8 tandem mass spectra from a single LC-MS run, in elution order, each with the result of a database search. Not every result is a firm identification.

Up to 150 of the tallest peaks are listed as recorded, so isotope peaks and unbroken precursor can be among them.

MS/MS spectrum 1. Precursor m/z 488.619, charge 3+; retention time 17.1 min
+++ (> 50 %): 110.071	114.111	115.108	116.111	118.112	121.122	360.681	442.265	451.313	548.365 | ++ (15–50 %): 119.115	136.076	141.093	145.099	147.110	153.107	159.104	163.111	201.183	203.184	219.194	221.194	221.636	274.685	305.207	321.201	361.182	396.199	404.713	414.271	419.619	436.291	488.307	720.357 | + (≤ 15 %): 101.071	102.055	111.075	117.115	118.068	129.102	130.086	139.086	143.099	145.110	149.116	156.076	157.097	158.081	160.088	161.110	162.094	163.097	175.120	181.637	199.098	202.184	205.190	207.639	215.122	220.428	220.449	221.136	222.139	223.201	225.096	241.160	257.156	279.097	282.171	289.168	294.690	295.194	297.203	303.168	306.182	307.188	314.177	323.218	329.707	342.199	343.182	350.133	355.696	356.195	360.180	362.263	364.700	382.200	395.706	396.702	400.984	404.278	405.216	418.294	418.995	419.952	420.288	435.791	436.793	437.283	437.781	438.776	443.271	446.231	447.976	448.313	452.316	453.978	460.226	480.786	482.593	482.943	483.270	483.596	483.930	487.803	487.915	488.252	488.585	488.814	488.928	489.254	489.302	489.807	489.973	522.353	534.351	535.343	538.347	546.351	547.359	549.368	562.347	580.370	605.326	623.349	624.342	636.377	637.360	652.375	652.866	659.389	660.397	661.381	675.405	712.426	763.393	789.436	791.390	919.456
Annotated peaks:
451.313  y(1)+
538.347  y(2)+
675.405  y(3)+
418.294  b(1)+
546.351  b(2)+
660.397  b(3)+
789.436  b(4)+
482.943  prec-NH3+++
101.071  imm. Q
102.055  imm. E
110.071  imm. H
114.111  reporter
115.108  reporter
116.111  reporter
117.115  reporter
118.112  reporter
119.115  reporter
121.122  reporter
111.075  imm. H isotope
452.316  y(1)+ isotope
Leading candidate: [+304.2054]-LQNEHSK[+304.2054] [likely, 70%]
Observed mass: 1462.835 Da

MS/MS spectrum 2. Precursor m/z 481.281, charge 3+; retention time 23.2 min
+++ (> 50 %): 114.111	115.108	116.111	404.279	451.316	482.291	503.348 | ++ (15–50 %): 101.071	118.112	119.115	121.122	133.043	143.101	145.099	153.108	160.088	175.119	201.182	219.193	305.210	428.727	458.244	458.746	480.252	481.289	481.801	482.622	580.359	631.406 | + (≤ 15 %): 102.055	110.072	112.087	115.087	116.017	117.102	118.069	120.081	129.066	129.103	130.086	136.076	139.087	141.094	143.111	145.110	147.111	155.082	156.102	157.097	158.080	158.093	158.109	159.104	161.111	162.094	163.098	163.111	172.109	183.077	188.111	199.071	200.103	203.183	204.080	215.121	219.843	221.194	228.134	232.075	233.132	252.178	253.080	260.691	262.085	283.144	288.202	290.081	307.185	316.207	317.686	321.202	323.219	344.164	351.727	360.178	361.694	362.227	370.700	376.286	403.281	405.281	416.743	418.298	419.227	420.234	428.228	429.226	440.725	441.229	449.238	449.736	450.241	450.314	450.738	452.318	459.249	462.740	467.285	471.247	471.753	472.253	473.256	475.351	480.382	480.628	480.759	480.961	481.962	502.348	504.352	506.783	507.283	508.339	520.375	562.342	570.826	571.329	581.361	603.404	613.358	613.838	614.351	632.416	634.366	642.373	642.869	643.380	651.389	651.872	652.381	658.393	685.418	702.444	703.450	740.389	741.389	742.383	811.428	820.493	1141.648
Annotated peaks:
451.316  y(1)+
580.359  y(2)+
740.389  y(3)+
370.700  y(3)++
811.428  y(4)+
404.279  b(1)+
503.348  b(2)+
631.406  b(3)+
702.444  b(4)+
562.342  y(2)-H2O+
361.694  y(3)-H2O++
685.418  b(4)-NH3+
376.286  a(1)+
475.351  a(2)+
603.404  a(3)+
101.071  imm. Q
102.055  imm. E
133.043  imm. C(cam)
305.210  intact tag
114.111  reporter
115.108  reporter
116.111  reporter
117.102  reporter
118.112  reporter
119.115  reporter
121.122  reporter
405.281  b(1)+ isotope
452.318  y(1)+ isotope
504.352  b(2)+ isotope
581.361  y(2)+ isotope
703.450  b(4)+ isotope
741.389  y(3)+ isotope
Leading candidate: [+304.2054]-VVQAC[+57.0215]EK[+304.2054] [probable, 90%]
Monoisotopic mass: 1440.8220 Da
Share of listed intensity explained: 43%
Protein's organism: Penaeus vannamei
Observed mass: 1440.821 Da

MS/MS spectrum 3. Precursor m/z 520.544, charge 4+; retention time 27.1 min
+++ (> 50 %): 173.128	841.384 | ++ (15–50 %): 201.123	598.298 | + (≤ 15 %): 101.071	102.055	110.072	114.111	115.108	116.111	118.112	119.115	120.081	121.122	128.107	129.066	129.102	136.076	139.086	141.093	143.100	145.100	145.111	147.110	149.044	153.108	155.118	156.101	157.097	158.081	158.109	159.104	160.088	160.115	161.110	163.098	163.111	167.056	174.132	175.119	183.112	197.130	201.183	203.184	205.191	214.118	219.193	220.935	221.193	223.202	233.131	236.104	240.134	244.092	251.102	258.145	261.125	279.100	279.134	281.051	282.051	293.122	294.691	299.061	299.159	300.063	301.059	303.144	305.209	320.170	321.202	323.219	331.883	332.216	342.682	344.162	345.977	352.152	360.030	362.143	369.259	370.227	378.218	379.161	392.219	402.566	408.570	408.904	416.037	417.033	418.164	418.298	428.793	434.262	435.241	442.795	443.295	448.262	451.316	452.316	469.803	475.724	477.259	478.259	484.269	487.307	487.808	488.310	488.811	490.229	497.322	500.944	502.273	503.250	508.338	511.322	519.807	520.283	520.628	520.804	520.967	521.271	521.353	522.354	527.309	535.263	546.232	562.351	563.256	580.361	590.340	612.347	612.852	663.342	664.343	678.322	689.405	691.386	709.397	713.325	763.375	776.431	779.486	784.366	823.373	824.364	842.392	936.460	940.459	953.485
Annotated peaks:
451.316  y(1)+
580.361  y(2)+
709.397  y(3)+
598.298  y(7)++
369.259  b(1)++
442.795  b(2)++
511.322  b(3)++
370.227  b(4)+++
612.347  b(5)++
408.570  b(5)+++
562.351  y(2)-H2O+
691.386  y(3)-H2O+
953.485  y(5)-H2O+
102.055  imm. E
110.072  imm. H
114.111  reporter
115.108  reporter
116.111  reporter
118.112  reporter
119.115  reporter
121.122  reporter
408.904  b(5)+++ isotope
443.295  b(2)++ isotope
452.316  y(1)+ isotope
612.852  b(5)++ isotope
Leading candidate: [+304.2054]-K[+304.2054]FHSDFEEK[+304.2054] [unlikely, 30%]
Observed mass: 2078.147 Da

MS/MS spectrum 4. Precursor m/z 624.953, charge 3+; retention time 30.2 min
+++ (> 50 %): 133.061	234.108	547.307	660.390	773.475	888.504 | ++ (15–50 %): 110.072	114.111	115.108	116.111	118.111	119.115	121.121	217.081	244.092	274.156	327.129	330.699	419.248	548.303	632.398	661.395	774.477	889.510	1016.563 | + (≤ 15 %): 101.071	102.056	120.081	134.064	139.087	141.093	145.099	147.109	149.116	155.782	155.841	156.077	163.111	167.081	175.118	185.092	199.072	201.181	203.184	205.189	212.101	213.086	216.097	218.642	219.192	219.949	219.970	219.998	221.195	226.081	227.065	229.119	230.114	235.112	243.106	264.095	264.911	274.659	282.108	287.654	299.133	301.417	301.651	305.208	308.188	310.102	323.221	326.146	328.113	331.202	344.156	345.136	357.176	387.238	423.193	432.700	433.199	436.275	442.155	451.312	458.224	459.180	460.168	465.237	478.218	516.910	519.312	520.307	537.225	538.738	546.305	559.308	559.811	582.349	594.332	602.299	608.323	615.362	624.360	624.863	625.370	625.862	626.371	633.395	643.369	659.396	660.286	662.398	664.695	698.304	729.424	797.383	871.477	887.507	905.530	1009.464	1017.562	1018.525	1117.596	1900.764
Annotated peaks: -
Leading candidate: not identified
Observed mass: 1871.837 Da

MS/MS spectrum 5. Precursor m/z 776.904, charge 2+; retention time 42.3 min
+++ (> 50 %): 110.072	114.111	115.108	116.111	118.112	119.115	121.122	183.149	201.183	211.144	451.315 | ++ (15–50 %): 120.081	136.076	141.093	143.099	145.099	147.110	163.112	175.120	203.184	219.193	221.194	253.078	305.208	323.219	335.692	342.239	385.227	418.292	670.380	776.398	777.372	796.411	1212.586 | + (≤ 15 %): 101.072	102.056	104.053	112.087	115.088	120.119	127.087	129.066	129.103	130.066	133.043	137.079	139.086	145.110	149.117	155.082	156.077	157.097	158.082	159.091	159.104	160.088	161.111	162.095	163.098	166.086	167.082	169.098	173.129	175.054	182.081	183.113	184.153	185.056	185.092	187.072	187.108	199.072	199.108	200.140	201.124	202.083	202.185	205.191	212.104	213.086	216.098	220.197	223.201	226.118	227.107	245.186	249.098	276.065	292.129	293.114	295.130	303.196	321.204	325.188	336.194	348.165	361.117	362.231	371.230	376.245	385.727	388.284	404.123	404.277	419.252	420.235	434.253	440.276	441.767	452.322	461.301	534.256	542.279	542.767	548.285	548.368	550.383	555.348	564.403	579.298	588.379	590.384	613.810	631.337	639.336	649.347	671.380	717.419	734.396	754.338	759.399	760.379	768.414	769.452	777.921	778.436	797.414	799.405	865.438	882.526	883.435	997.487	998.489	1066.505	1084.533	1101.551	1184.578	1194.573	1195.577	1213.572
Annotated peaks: -
Leading candidate: unknown
Observed mass: 1551.793 Da

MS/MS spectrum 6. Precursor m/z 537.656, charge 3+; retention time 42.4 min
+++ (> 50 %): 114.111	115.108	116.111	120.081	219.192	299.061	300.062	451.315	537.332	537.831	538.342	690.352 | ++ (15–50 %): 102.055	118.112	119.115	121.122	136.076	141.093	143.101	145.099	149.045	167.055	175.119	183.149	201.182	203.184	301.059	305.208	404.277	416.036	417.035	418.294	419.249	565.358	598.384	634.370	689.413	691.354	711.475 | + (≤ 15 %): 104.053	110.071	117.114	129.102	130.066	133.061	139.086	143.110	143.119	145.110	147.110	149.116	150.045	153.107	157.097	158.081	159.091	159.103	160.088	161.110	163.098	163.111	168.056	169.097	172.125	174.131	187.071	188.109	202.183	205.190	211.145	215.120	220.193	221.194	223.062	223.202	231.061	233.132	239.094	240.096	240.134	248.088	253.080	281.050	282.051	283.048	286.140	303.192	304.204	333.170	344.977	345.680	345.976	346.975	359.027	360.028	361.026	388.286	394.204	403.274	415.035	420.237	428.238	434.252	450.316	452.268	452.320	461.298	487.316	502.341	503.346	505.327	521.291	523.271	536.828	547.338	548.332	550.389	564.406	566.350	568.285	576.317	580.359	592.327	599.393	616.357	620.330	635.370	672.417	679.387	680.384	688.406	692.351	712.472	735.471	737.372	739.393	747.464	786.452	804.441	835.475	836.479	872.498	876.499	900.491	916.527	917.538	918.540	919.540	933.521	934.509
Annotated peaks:
451.315  y(1)+
565.358  y(2)+
735.471  y(4)+
418.294  b(1)+
505.327  b(2)+
634.370  b(3)+
747.464  b(4)+
876.499  b(5)+
933.521  b(6)+
548.332  y(2)-NH3+
487.316  b(2)-H2O+
616.357  b(3)-H2O+
102.055  imm. E
114.111  reporter
115.108  reporter
116.111  reporter
117.114  reporter
118.112  reporter
119.115  reporter
121.122  reporter
452.320  y(1)+ isotope
635.370  b(3)+ isotope
Leading candidate: [+304.2054]-LSEIEGLNK[+304.2054] [probable, 95%]
Monoisotopic mass: 1609.9500 Da
Share of listed intensity explained: 24%
Protein's organism: Penaeus vannamei
Observed mass: 1609.946 Da

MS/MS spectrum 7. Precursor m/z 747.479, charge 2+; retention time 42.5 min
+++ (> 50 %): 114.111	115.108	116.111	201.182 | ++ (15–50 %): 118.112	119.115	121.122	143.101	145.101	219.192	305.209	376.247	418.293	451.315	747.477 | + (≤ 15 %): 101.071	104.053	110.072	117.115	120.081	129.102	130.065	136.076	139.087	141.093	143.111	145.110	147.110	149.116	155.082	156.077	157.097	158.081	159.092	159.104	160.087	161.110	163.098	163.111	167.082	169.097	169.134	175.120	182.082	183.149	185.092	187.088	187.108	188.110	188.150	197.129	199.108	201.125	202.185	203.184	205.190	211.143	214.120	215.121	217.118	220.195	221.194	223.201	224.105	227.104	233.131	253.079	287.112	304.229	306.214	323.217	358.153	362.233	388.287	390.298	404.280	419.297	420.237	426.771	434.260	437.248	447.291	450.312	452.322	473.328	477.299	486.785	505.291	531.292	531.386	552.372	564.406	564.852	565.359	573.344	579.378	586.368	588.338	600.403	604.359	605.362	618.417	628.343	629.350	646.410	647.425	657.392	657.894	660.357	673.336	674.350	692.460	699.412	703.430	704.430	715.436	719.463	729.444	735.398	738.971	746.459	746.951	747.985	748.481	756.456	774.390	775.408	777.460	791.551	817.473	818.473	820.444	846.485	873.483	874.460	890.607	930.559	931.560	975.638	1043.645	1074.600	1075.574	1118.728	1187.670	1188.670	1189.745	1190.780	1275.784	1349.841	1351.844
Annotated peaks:
451.315  y(1)+
564.406  y(2)+
890.607  y(5)+
1118.728  y(7)+
376.247  b(1)+
505.291  b(2)+
604.359  b(3)+
703.430  b(4)+
930.559  b(6)+
1043.645  b(7)+
477.299  a(2)+
738.971  prec-NH3++
747.477  prec++
101.071  imm. Q
114.111  reporter
115.108  reporter
116.111  reporter
117.115  reporter
118.112  reporter
119.115  reporter
121.122  reporter
452.322  y(1)+ isotope
605.362  b(3)+ isotope
704.430  b(4)+ isotope
747.985  prec++ isotope
748.481  prec++ 2nd isotope
931.560  b(6)+ isotope
Leading candidate: [+304.2054]-AEVVQVIK[+304.2054] [possible, 55%]
Observed mass: 1492.943 Da

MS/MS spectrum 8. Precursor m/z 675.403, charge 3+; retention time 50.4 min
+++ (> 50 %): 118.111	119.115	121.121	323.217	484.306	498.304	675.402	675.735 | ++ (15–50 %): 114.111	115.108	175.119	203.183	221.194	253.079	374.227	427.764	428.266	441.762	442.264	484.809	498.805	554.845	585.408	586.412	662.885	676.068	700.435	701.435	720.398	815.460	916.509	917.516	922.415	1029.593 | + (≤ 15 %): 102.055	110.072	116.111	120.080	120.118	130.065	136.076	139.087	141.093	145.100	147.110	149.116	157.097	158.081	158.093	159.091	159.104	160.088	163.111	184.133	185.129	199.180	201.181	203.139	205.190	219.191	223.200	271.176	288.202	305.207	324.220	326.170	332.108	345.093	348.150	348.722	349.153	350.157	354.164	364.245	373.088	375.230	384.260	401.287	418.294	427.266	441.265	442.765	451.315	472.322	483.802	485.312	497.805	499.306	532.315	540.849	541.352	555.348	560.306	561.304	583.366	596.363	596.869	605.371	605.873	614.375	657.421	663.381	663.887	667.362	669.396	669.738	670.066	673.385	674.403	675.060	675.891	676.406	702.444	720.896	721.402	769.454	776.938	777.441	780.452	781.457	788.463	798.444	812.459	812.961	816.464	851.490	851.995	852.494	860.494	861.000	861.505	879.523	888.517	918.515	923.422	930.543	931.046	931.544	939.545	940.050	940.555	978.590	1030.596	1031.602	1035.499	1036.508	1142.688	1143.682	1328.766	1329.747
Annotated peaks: -
Leading candidate: no peptide assigned
Observed mass: 2023.187 Da

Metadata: Biological source: Penaeus vannamei. Protein cleavage by trypsin. The mass spectrometer was Q Exactive HF.